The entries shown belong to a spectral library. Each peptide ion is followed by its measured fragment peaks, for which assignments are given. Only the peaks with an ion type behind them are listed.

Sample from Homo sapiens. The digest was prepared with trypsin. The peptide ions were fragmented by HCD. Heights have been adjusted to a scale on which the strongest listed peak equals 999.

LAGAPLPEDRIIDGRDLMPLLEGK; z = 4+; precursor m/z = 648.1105
* '101.072': 65 int. AG-28
* '102.056': 65 Imm-E
* '104.054': 44 Imm-M
* '129.066': 53 int. AG
* '129.103': 360 y1-18
* '130.087': 222 y1-17
* '147.113': 298 y1
* '157.134': 580 a2
* '183.150': 245 int. PL-28
* '185.129': 476 b2
* '186.125': 74 y2-18
* '187.108': 58 y2-17
* '200.104': 56 int. AGA
* '204.135': 427 y2
* '211.145': 168 int. PL
* '226.119': 65 int. GAP
* '242.150': 620 b3
* '285.193': 197 a4
* '313.187': 112 b4
* '315.167': 117 y3-18
* '333.179': 100 y3
* '446.262': 67 y4
* '614.841': 732 y11^2
* '656.397': 54 y6
* '689.701': 167 y18^3
* '759.750': 999 y20^3
* '802.435': 736 y22^3
* '826.115': 255 y23^3
* '1025.542': 123 y18-17^2
* '1034.052': 115 y18^2
How sure: confident

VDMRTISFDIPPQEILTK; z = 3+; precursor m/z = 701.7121
* '120.081': 133 Imm-F
* '129.103': 72 y1-18
* '130.087': 64 y1-17
* '147.113': 90 y1
* '183.149': 20 int. IP-28
* '187.108': 32 a2
* '187.144': 25 int. TI-28
* '195.113': 16 int. PP
* '201.124': 40 int. IS
* '207.113': 37 int. SF-28
* '211.145': 17 int. IP
* '215.103': 43 b2
* '215.138': 25 int. TI
* '226.119': 45 int. PQ
* '230.150': 21 y2-18
* '235.107': 27 int. SF
* '248.161': 67 y2
* '263.102': 45 int. FD
* '323.171': 24 int. PPQ
* '350.135': 69 int. SFD
* '355.162': 55 int. PQE
* '361.244': 29 y3
* '414.745': 195 y7^2
* '452.215': 85 int. PPQE
* '454.269': 21 y8-18^2
* '463.272': 999 y8^2
* '468.246': 51 int. PQEI
* '474.334': 26 y4
* '533.255': 70 b9^2
* '565.299': 108 int. PPQEI
* '581.331': 24 int. PQEIL
* '603.372': 30 y5
* '678.383': 86 int. PPQEIL
* '714.404': 16 y6-17
* '716.376': 67 b6
* '731.432': 38 y6
* '785.400': 23 b7-18
* '803.407': 46 b7
* '828.485': 263 y7
* '907.529': 24 y8-18
* '925.536': 516 y8
* '950.476': 22 b8
* '993.522': 17 y17-18^2
* '1065.504': 544 b9
* '1178.589': 133 b10
How sure: confident